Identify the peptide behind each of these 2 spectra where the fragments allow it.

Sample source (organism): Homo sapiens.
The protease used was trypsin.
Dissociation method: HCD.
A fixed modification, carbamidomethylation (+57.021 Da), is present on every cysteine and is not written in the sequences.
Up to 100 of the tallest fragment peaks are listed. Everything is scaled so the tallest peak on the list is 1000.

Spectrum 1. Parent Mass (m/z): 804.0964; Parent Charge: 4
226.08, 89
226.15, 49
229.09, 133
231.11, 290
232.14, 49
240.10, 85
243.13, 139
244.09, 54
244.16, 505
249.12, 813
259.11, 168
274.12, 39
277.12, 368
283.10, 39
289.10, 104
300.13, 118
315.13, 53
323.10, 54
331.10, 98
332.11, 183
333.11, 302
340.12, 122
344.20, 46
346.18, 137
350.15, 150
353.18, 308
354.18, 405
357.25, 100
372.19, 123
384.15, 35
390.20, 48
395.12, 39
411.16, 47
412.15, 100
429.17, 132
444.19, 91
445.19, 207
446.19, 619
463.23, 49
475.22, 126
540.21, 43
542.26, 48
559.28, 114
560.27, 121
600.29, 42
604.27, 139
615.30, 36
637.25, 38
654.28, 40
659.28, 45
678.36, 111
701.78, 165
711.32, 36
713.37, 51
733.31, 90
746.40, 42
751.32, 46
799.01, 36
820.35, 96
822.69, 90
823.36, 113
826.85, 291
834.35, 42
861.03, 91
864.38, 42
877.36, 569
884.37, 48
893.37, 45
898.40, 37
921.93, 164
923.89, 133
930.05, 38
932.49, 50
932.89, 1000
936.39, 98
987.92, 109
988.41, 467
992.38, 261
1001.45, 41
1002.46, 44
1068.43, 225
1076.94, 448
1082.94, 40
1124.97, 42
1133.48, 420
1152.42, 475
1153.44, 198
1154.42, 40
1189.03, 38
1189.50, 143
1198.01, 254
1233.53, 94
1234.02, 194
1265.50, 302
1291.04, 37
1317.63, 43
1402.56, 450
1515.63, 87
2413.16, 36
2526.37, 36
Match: EFLENNAELCQPDHIHICDGSEEENGR selected as M+1, probability 0.80; else EFLENN[Deamidated]AELCQPDHIHICDGSEEENGR, probability 0.05
Peak annotations (first sequence): y2 at 232.14, y3 at 346.18, y4 at 475.22, y5 at 604.27, y6 at 733.31, y7 at 820.35, y8 at 877.36, y9 at 992.38, y10 at 1152.42, y11 at 1265.50, y12 at 1402.56, y12^2 at 701.78, y13 at 1515.63, y14^2 at 826.85, y15^2 at 884.37, y16^2 at 932.89, y18^2 at 1076.94, y19^2 at 1133.48, y20^2 at 1198.01, y20^3 at 799.01, y21^2 at 1233.53, y21^3 at 822.69, b2 at 277.12, b3 at 390.20, y16-H2O^2 at 923.89, y17-H2O^2 at 987.92, y17-NH3^2 at 988.41, y18-NH3^2 at 1068.43, y19-NH3^2 at 1124.97, y20-NH3^2 at 1189.50, b2-H2O at 259.11, b3-H2O at 372.19, a2 at 249.12, internal-EN-H2O at 226.08, internal-NN at 229.09, internal-LE at 243.13, internal-EN at 244.09, internal-LC at 274.12, internal-CQ at 289.10, internal-NNA at 300.13, internal-NAE at 315.13, internal-PDH at 350.15, internal-ENNA at 429.17, internal-PDHI at 463.23, internal-PDHIH at 600.29, internal-PDHIHI at 713.37

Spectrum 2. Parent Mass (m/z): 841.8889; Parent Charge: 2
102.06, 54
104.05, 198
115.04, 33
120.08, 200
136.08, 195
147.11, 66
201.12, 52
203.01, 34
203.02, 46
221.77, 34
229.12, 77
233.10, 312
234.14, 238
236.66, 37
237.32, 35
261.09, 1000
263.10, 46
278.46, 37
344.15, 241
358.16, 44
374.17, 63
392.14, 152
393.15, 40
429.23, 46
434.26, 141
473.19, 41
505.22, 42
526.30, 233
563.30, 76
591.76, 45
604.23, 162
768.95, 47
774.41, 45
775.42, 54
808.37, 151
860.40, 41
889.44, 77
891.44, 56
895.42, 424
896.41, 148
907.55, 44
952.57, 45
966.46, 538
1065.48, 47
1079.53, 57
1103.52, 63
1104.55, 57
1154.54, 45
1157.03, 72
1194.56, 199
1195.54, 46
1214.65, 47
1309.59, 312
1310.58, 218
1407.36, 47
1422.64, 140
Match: MEIDDLASNMETVSK, probability 0.70; else MEIN[Deamidated]DLASNMETVSK, probability 0.20
Peak annotations (first sequence): y1 at 147.11, y2 at 234.14, y4 at 434.26, y5 at 563.30, y8 at 895.42, y9 at 966.46, y10 at 1079.53, y11 at 1194.56, y12 at 1309.59, b2 at 261.09, b3 at 374.17, b5 at 604.23, a2 at 233.10, internal-TV at 201.12, internal-ID at 229.12, internal-IDD at 344.15, internal-EID at 358.16, internal-EIDD at 473.19, immonium E at 102.06, immonium M at 104.05